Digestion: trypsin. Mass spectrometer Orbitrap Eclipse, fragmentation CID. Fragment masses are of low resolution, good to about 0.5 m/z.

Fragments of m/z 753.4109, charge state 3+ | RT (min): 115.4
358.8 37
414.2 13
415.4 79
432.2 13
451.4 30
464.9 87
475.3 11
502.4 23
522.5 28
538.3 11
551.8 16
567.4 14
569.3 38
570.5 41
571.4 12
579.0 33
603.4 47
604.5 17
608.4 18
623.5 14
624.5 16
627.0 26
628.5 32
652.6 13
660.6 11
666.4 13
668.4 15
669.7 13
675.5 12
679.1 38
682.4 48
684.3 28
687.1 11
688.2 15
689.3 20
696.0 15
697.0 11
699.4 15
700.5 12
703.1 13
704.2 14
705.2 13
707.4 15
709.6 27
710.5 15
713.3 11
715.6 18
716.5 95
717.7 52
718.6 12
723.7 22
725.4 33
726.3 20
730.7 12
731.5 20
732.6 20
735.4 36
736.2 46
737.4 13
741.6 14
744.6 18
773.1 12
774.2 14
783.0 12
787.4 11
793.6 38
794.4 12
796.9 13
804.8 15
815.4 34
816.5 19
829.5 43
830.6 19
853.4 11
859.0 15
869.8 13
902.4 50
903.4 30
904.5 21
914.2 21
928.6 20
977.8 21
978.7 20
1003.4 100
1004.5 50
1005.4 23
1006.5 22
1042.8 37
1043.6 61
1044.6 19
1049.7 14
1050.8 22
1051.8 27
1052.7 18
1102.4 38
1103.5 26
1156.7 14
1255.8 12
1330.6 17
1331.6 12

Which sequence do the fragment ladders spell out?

The neutral mass calculated from the precursor m/z 753.4109 and charge 3+ is 2257.211 Da.

Reading from the C-terminal end, the y series starts at water plus a proton (19.018):
y(n) 432.2: +413.2 = a gap (residues unknown)
y(n) 569.3: +137.1 = H
y(n) 684.3: +115.0 = D
y(n) 815.4: +131.1 = M
y(n) 902.4: +87.0 = S
y(n) 1003.4: +101.0 = T
y(n) 1102.4: +99.0 = V
y(n) 1330.6: +228.2 = a mass that would fit D + L/I, or E + V, or M + P, or N + N
From the end of the y ladder to the whole peptide (MH+): 927.6 = a gap (residues unknown)

Reading from the N-terminal end, the b series starts at a proton (1.007):
b2 475.3: +474.3 = a mass that would fit A + V, or G + L/I, after taking off the terminal +304.21
b3 603.4: +128.1 = Q
b4 716.5: +113.1 = L/I
b5 829.5: +113.0 = L/I
b6 928.6: +99.1 = V
b7 1043.6: +115.0 = D
b8 1156.7: +113.1 = L/I
b9 1255.8: +99.1 = V

Partial sequence: [474.3 Da]QLLVDLVTSMDH[413.2 Da]. L = Leu or Ile.

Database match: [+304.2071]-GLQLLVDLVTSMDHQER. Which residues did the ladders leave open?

Gap 474.3 -> [+304.2071]-GL (474.313)
Gap 413.2 -> QER (413.202)
The whole peptide comes to 2257.206 Da, against 2257.211 measured.

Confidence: 99%
Explained peaks:
- y8, 1003.4
- b4, 716.5
- b7, 1043.6
- y7, 902.4
- y8 iso1, 1004.5
- b3, 603.4
- b5, 829.5
- y9, 1102.4
- b10^2, 679.1
- y4, 569.3
- b16^2, 1042.8
- y6, 815.4
- b8^2, 579.0
- b9^2, 628.5
- y7 iso1, 903.4
- y5, 684.3
- y9 iso1, 1103.5
- y8^2, 502.4
- b14^2, 914.2
- b6, 928.6
- y6 iso1, 816.5
- b5 iso1, 830.6
- b7 iso1, 1044.6
- y10^2, 608.4
- y12^2, 715.6
- y11, 1330.6
- b3 iso1, 604.5
- y9^2, 551.8
- b8, 1156.7
- y3, 432.2
- b9, 1255.8
- y11 iso1, 1331.6
- b2, 475.3